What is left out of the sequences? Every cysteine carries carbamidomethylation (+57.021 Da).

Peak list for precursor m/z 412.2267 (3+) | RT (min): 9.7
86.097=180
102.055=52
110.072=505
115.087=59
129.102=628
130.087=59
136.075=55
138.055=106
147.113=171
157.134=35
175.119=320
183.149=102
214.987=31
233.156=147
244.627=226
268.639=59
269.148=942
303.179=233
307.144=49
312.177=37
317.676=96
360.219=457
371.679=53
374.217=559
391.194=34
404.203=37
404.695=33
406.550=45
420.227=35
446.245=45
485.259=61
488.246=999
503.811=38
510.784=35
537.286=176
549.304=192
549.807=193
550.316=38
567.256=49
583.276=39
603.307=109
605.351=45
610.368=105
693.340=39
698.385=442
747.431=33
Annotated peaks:
* 488.25 = y4
* 269.15 = b4^2
* 374.22 = b6^2
* 110.07 = imm. H
* 698.39 = y6
* 175.12 = y1
* 244.63 = y4^2
* 549.81 = y9^2 iso1
* 549.30 = y9^2
* 86.10 = imm. L/I
* 537.29 = b4
* 317.68 = b5^2
* 485.26 = y8^2
* 102.06 = imm. E
* 406.55 = precursor-NH3^3
* 391.19 = y3
* 747.43 = b6
Candidate sequences:
* HKRDPLPSER (99%)
Molecular formula: C52H87N19O16
Mass error: +0.4 ppm
Bonds covered: 7 of 9
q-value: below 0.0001
Source protein: SUMO-activating enzyme subunit 1 (100123459, A0A7M7LJV1)
Position in protein: 242-251
Protein's organism: Nasonia vitripennis
Measured neutral mass: 1233.658 Da
Order not shown by the fragments: R3-D4, S8-E9

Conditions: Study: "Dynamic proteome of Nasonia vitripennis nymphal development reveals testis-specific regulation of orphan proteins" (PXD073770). The material is from Nasonia vitripennis. Proteolysis was carried out with trypsin. The measurements were made on Q Exactive HF.